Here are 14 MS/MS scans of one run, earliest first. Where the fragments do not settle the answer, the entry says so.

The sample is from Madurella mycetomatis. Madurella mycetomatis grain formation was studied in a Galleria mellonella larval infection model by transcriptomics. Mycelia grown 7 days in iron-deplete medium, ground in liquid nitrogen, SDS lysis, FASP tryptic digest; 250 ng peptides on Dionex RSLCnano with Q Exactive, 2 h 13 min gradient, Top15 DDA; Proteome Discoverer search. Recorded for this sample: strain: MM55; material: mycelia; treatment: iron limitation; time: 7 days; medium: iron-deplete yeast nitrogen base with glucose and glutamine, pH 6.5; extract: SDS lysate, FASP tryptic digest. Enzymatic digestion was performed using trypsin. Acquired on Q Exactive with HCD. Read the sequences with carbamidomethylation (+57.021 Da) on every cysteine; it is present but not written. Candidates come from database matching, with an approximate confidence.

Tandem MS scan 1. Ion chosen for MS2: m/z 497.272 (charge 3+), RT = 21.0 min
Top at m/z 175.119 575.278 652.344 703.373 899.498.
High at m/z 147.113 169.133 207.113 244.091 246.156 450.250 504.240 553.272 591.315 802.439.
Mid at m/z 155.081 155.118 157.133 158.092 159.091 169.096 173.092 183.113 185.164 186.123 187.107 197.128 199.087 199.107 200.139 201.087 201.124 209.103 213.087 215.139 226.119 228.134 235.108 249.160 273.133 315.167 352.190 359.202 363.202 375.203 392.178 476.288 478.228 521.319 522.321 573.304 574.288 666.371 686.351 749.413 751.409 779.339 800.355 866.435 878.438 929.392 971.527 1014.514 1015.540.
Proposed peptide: KAYIDPVKAEEAR, 99%
Ion assignments: 158.092 -> y1-NH3+, 169.133 -> int. PV-CO, 173.092 -> int. AE-CO, 175.119 -> y1+, 183.113 -> b2-NH3+, 197.128 -> int. PV, 200.139 -> b2+, 201.087 -> int. AE, 207.113 -> int. AY-CO, 213.087 -> int. DP, 235.108 -> int. AY, 246.156 -> y2+, 352.190 -> y6++, 363.202 -> b3+, 375.203 -> y3+, 450.250 -> y8++, 476.288 -> b4+, 504.240 -> y4+, 573.304 -> b5-H2O+, 574.288 -> b5-NH3+, 575.278 -> y5+, 591.315 -> b5+, 686.351 -> y6-NH3+, 703.373 -> y6+, 802.439 -> y7+, 899.498 -> y8+, 1014.514 -> y9+

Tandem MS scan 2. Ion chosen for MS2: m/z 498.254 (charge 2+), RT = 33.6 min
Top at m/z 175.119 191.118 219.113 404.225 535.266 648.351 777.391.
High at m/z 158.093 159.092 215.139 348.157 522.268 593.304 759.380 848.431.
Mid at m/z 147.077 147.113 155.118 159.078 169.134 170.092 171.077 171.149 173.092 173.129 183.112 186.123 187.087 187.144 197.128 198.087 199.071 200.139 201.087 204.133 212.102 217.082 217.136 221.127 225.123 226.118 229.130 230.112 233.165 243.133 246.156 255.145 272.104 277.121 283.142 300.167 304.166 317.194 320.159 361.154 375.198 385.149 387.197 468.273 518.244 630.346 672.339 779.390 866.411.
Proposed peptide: FAELMSAAR, 99%
Ion assignments: 158.093 -> y1-NH3+, 159.078 -> int. SA, 173.092 -> int. AE-CO, 175.119 -> y1+, 191.118 -> a2+, 201.087 -> int. AE, 212.102 -> int. SAA-H2O, 215.139 -> int. EL-CO, 219.113 -> b2+, 225.123 -> int. EL-H2O, 229.130 -> y2-NH3+, 230.112 -> int. SAA, 243.133 -> int. EL, 246.156 -> y2+, 300.167 -> y3-NH3+, 317.194 -> y3+, 320.159 -> a3+, 348.157 -> b3+, 361.154 -> int. MSAA, 387.197 -> y4-NH3+, 404.225 -> y4+, 518.244 -> y5-NH3+, 535.266 -> y5+, 630.346 -> y6-H2O+, 648.351 -> y6+, 759.380 -> y7-H2O+, 777.391 -> y7+, 848.431 -> y8+

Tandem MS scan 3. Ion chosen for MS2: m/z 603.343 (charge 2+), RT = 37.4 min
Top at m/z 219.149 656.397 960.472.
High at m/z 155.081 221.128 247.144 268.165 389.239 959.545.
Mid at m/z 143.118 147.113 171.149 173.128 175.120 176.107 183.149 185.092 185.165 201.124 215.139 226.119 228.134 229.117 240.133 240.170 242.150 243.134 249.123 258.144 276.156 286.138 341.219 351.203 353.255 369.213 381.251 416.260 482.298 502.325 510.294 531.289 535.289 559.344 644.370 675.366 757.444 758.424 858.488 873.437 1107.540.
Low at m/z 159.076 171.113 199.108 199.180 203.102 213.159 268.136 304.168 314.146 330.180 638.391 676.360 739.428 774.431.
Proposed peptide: VFTTTPGIIEK, 99%
Ion assignments: 143.118 -> int. GI-CO, 147.113 -> y1+, 155.081 -> int. PG, 171.113 -> int. GI, 185.092 -> int. TT-H2O, 199.108 -> int. TP, 203.102 -> int. TT, 215.139 -> int. IE-CO, 219.149 -> a2+, 221.128 -> int. FT-CO, 243.134 -> int. IE, 247.144 -> b2+, 249.123 -> int. FT, 258.144 -> y2-H2O+, 268.165 -> int. PGI, 276.156 -> y2+, 330.180 -> b3-H2O+, 369.213 -> int. TPGI, 381.251 -> int. PGII, 389.239 -> y3+, 502.325 -> y4+, 510.294 -> int. PGIIE, 559.344 -> y5+, 638.391 -> y6-H2O+, 656.397 -> y6+, 739.428 -> y7-H2O+, 757.444 -> y7+, 858.488 -> y8+, 959.545 -> y9+

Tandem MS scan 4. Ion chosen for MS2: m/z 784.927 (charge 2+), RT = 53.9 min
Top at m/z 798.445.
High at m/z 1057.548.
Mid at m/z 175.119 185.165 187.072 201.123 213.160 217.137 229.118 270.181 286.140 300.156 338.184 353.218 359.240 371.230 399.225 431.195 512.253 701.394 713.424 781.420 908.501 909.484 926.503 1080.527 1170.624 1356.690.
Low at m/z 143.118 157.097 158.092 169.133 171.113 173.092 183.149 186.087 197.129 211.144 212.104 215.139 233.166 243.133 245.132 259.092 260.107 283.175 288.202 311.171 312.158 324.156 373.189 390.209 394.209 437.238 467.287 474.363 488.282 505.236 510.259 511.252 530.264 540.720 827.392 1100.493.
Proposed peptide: IVGELMQPGGVEALR, 99%
Ion assignments: 157.097 -> int. VG, 158.092 -> y1-NH3+, 175.119 -> y1+, 185.165 -> a2+, 187.072 -> int. GE, 201.123 -> int. VE-CO, 212.104 -> int. PGG, 213.160 -> b2+, 215.139 -> int. EL-CO, 217.137 -> int. LM-CO, 229.118 -> int. VE, 243.133 -> int. EL, 245.132 -> int. LM, 260.107 -> int. MQ, 270.181 -> b3+, 286.140 -> int. VGE, 288.202 -> y2+, 300.156 -> int. GEL, 311.171 -> int. PGGV, 359.240 -> y3+, 371.230 -> a4+, 373.189 -> int. LMQ, 399.225 -> b4+, 431.195 -> int. GELM, 488.282 -> y4+, 511.252 -> int. PGGVEA, 701.394 -> y7+, 781.420 -> y8-NH3+, 798.445 -> y8+, 908.501 -> y9-H2O+, 909.484 -> y9-NH3+, 926.503 -> y9+, 1057.548 -> y10+, 1170.624 -> y11+, 1356.690 -> y13+

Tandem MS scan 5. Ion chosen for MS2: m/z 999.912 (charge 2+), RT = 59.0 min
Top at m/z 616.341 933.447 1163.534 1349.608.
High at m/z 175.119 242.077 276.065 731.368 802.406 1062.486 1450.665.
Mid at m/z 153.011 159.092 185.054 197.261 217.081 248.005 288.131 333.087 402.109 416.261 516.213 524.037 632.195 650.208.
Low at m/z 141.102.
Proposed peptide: DCGSETWTEMADAEQIR, 99%
Ion assignments: 159.092 -> immonium W, 175.119 -> y1+, 217.081 -> int. SE, 276.065 -> b2+, 288.131 -> int. TW, 333.087 -> b3+, 402.109 -> b4-H2O+, 416.261 -> y3+, 616.341 -> y5+, 632.195 -> b6-H2O+, 650.208 -> b6+, 731.368 -> y6+, 802.406 -> y7+, 933.447 -> y8+, 1062.486 -> y9+, 1163.534 -> y10+, 1349.608 -> y11+, 1450.665 -> y12+

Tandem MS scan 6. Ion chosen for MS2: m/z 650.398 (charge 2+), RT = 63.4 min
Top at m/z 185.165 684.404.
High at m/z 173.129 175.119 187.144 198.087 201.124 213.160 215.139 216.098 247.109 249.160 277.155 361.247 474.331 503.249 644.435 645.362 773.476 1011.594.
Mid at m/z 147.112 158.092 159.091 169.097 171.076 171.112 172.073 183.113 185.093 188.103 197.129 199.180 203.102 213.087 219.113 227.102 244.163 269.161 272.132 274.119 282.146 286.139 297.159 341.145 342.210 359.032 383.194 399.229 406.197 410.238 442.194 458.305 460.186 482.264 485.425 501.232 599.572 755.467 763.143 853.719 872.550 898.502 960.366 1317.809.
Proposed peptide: LVNTVEGLLTIK, 99%
Ion assignments: 147.112 -> y1+, 185.165 -> a2+, 213.160 -> b2+, 286.139 -> int. VEG, 361.247 -> y3+, 410.238 -> b4-H2O+, 474.331 -> y4+, 644.435 -> y6+, 755.467 -> y7-H2O+, 773.476 -> y7+, 872.550 -> y8+

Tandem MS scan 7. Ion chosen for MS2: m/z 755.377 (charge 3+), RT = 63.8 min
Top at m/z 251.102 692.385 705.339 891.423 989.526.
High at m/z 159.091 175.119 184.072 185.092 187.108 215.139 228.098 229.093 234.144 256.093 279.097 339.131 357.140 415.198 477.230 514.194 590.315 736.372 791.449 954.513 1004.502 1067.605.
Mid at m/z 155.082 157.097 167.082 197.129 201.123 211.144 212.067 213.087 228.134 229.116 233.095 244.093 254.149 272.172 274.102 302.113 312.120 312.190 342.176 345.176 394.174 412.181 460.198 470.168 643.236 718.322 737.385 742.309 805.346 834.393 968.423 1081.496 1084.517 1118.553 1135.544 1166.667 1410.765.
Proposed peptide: NNLNPDWDEVLYVPVHSPR, 99%
Ion assignments: 159.091 -> immonium W, 175.119 -> y1+, 212.067 -> b2-NH3+, 229.093 -> b2+, 272.172 -> y2+, 342.176 -> b3+, 514.194 -> int. PDWD, 643.236 -> int. PDWDE, 692.385 -> y6+, 742.309 -> int. PDWDEV, 791.449 -> y7+, 954.513 -> y8+, 1067.605 -> y9+, 1166.667 -> y10+
Likely also present: DGTTMLWDLNESK (2+), giving 234.144 -> y2+, 274.102 -> b3+, 477.230 -> y4+, 590.315 -> y5+, 705.339 -> y6+, 891.423 -> y7+, 1004.502 -> y8+, 1135.544 -> y9+

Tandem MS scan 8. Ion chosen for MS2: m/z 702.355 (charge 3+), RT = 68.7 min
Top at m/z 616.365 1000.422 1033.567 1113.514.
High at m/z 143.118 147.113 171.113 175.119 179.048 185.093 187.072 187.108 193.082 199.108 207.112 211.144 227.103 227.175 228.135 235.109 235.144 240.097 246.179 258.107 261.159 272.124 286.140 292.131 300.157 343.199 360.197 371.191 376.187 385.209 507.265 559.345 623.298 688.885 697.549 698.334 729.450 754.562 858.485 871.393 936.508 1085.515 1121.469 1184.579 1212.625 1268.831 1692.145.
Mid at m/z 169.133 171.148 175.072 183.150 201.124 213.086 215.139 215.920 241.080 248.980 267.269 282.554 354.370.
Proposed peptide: AYGELVQEPEMELGVDVVK, 90%
Ion assignments: 147.113 -> y1+, 207.112 -> a2+, 235.109 -> b2+, 246.179 -> y2+, 292.131 -> b3+, 559.345 -> y5+, 616.365 -> y6+, 729.450 -> y7+, 858.485 -> y8+

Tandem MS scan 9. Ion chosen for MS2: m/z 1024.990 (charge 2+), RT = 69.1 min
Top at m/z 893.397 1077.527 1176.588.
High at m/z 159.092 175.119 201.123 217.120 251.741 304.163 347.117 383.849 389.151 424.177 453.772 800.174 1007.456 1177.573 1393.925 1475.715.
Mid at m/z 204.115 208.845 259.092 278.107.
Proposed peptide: WCLDQGIVAITTSGNEER, 90%
Ion assignments: 159.092 -> immonium W, 175.119 -> y1+, 259.092 -> int. EE, 304.163 -> y2+, 347.117 -> b2+, 389.151 -> int. CLD, 893.397 -> y8+, 1077.527 -> y10+, 1176.588 -> y11+

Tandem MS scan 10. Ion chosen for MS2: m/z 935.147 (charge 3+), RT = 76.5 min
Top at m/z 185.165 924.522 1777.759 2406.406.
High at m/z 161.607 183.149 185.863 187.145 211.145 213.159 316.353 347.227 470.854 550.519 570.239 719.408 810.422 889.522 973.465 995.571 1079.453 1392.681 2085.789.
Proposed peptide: VIYGPDHPDTITTINNYAVMLQSIK, 60%
Ion assignments: 185.165 -> a2+, 213.159 -> b2+, 347.227 -> y3+, 719.408 -> y6+, 810.422 -> b15-H2O++, 889.522 -> y8+, 1392.681 -> b13-H2O+

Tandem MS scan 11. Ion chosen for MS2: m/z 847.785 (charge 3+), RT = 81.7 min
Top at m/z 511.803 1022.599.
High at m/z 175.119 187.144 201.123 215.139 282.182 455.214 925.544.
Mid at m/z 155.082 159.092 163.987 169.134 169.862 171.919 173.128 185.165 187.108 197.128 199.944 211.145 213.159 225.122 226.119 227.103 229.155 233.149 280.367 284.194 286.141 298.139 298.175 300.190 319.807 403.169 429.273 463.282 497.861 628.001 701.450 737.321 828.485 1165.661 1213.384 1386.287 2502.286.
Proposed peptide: LVSLPELDYSVDSTPPQGEILIR, 90%
Ion assignments: 175.119 -> y1+, 185.165 -> a2+, 213.159 -> b2+, 282.182 -> b3-H2O+, 286.141 -> int. STP, 298.175 -> int. SLP, 300.190 -> b3+, 455.214 -> int. PELD, 511.803 -> y9++, 828.485 -> y7+, 925.544 -> y8+, 1022.599 -> y9+

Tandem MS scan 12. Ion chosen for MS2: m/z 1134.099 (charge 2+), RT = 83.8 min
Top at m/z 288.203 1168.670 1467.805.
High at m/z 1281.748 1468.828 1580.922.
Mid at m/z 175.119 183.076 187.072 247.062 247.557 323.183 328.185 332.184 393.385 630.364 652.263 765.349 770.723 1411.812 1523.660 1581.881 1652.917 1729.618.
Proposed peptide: QAEGETALGELPSLQLGLGDLR, 90%
Ion assignments: 175.119 -> y1+, 183.076 -> b2-NH3+, 187.072 -> int. EG, 288.203 -> y2+, 630.364 -> y6+, 1168.670 -> y11+, 1281.748 -> y12+, 1467.805 -> y14+, 1580.922 -> y15+

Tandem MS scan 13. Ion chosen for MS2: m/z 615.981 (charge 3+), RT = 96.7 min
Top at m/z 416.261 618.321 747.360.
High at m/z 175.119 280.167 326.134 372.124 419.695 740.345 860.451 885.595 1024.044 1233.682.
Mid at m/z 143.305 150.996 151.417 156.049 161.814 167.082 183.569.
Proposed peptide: EMEVDVIGLLESDLQR, 90%
Ion assignments: 175.119 -> y1+, 372.124 -> b3-H2O+, 416.261 -> y3+, 618.321 -> y5+, 747.360 -> y6+, 860.451 -> y7+

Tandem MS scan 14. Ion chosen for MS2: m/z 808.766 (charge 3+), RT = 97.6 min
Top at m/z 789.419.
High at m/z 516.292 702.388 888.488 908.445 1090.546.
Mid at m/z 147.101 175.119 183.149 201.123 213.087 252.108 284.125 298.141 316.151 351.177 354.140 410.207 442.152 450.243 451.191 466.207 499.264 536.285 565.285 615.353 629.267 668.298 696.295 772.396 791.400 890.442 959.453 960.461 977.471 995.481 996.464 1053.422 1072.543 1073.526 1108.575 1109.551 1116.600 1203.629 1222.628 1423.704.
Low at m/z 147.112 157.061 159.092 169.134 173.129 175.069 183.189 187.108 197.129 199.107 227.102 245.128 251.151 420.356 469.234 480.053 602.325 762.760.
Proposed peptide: ETNDVHLVSLISDLVSSVNQVR, 99%
Ion assignments: 157.061 -> int. SS-H2O, 173.129 -> int. SL-CO, 175.069 -> int. SS, 175.119 -> y1+, 187.108 -> int. VS, 201.123 -> int. SL, 213.087 -> b2-H2O+, 251.151 -> int. HL, 298.141 -> int. ISD-H2O, 316.151 -> int. ISD, 442.152 -> b4-H2O+, 466.207 -> int. NDVH, 499.264 -> y4-NH3+, 516.292 -> y4+, 602.325 -> y11++, 615.353 -> y5+, 668.298 -> a6+, 696.295 -> b6+, 702.388 -> y6+, 772.396 -> y7-NH3+, 789.419 -> y7+, 888.488 -> y8+, 890.442 -> b8-H2O+, 908.445 -> b8+, 977.471 -> b9-H2O+, 995.481 -> b9+, 1090.546 -> b10-H2O+, 1116.600 -> y10+, 1203.629 -> y11+, 1423.704 -> b13+